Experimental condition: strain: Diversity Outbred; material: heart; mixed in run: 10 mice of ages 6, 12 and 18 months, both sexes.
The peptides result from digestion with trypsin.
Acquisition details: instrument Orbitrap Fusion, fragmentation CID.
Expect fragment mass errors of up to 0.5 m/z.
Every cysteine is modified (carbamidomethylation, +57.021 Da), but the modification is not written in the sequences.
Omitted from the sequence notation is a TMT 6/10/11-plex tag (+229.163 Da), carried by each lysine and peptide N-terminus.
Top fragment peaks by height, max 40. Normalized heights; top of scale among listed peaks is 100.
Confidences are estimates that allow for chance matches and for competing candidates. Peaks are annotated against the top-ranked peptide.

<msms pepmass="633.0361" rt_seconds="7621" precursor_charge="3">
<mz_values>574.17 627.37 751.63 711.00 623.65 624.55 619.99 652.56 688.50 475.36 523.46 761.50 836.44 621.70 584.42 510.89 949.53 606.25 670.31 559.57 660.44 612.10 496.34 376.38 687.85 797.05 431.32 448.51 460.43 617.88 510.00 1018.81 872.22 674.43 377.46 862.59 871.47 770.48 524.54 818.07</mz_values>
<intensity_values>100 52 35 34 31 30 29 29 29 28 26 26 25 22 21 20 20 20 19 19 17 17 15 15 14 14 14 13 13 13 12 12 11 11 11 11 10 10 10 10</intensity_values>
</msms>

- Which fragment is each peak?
  b8++ = 574.17, prec-H2O+++ = 627.37, y4 = 751.63, b9++ = 623.65, y3 = 652.56, y2 = 523.46, b4 or b11++ = 761.50, y1 = 376.38, b10++ = 687.85, b7++ = 510.00, b7 = 1018.81, y5-NH3 = 862.59, y2 isotope = 524.54

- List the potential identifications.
  RDFLSGIQVEFK
How sure: 98%

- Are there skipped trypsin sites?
  Missed cleavage count: 1; located after R1.

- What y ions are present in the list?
  y1, y2, y3 and y4.